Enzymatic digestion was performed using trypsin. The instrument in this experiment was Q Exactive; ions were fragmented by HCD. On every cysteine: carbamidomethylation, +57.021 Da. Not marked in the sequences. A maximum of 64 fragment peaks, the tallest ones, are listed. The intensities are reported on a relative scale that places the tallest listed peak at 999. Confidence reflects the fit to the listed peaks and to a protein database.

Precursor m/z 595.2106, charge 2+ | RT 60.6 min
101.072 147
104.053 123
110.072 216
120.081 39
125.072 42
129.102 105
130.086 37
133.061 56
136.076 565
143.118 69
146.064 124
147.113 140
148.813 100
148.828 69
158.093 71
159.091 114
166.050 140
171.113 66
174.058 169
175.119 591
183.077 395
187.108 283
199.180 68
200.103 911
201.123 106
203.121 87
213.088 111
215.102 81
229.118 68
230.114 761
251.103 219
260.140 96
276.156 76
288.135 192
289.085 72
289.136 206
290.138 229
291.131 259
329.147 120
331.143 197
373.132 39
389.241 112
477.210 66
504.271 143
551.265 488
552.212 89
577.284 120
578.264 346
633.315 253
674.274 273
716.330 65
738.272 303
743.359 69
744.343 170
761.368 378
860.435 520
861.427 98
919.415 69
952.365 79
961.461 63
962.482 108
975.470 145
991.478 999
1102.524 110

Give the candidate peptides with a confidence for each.
  (+42.01)-MDYGEDM(+15.99)DR (confidence 99%)

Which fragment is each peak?
175.119	y1 +R
552.212	y4 +DM(+15.99)D
738.272	y6 +GE
174.058	b1 +(+42.01)-M
289.085	b2 +D
158.093	y1-NH3
674.274	y6-CH4SO
952.365	y8-CH4SO
146.064	a1
104.053	M immonium
136.076	Y immonium
Probably co-isolated: AQMVQEDLEK (2+), giving y1 147.113, b2 200.103, y2 276.156, b3 331.143, y3 389.241, y6 761.368, y7 860.435, y8 991.478